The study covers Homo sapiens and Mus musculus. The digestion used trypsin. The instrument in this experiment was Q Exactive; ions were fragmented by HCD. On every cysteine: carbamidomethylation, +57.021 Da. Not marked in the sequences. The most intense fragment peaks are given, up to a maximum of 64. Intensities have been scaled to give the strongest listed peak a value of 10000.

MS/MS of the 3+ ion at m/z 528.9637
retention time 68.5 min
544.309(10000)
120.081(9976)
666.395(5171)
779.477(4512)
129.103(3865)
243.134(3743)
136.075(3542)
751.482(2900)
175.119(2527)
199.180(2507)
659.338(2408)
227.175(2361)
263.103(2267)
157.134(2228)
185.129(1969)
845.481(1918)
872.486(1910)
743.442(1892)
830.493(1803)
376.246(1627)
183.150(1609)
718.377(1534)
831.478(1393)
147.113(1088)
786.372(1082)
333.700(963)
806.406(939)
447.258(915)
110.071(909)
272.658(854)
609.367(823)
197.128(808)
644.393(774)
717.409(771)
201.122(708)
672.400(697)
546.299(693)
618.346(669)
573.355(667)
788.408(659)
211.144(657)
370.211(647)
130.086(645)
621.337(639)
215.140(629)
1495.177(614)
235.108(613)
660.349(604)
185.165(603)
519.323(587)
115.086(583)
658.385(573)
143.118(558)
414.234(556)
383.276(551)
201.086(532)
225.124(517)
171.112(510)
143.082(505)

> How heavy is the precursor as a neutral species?
A neutral mass of 1583.869 Da follows from (m/z − 1.00728) × 3.

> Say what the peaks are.
y1 +K = 147.113 | y4 +SNV = 447.258 | y5 +P = 544.309 | y5++ = 272.658 | y6 +D = 659.338 | y7 +F = 806.406 | b3 +LRI = 383.276 | b5 +PE = 609.367 | b6 +G = 666.395 | b6++ = 333.700 | b7 +L = 779.477 | y1-H2O = 129.103 | y1-NH3 = 130.086 | a7 = 751.482 | immonium F = 120.081

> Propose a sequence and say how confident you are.
LRIPEGLFDPSNVK (0.99)

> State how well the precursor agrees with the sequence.
The error is +1.3 ppm, given a calculated m/z of 528.9630.

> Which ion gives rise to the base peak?
m/z 544.309 represents y5, namely the last 5 residues (PSNVK), charge 1+.